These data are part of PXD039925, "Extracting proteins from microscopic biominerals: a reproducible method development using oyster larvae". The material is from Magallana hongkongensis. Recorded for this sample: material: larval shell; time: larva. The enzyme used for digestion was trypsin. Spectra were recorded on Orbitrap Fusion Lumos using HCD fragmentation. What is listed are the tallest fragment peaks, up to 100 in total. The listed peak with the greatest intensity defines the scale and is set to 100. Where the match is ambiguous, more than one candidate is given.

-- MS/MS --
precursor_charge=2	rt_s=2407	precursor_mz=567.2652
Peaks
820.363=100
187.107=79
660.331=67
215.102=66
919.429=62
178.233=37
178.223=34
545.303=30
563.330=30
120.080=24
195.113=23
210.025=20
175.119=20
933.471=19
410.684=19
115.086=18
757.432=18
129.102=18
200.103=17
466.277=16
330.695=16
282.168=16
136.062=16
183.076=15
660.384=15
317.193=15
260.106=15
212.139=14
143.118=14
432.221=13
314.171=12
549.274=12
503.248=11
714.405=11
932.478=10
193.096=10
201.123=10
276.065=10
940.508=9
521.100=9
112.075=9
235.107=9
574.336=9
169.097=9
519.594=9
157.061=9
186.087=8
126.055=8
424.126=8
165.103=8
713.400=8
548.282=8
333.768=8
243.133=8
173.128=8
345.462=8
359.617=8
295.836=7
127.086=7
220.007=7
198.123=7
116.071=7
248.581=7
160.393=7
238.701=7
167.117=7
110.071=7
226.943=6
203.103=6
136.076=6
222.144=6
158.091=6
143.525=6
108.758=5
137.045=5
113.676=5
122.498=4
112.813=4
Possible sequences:
1. DVVC[Carbamidomethyl]DLDAAR 0.99
Elemental formula: C45H76N14O18S
Calculated mass: 1132.5183 Da
Precursor mass error: -2.1 ppm
Explained intensity: 39%
Bonds covered: 7 of 9
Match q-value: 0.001
Neutral mass: 1132.516 Da
Residues whose order the peaks leave open: D1-V2
Annotation: y1-NH3 = 158.091, y1 = 175.119, a2 = 187.107, b2 = 215.102, b3 = 314.171, y3 = 317.193, y7 2+ = 410.684, y4 = 432.221, y5 = 545.303, y6 = 660.331, y7 = 820.363, y8 = 919.429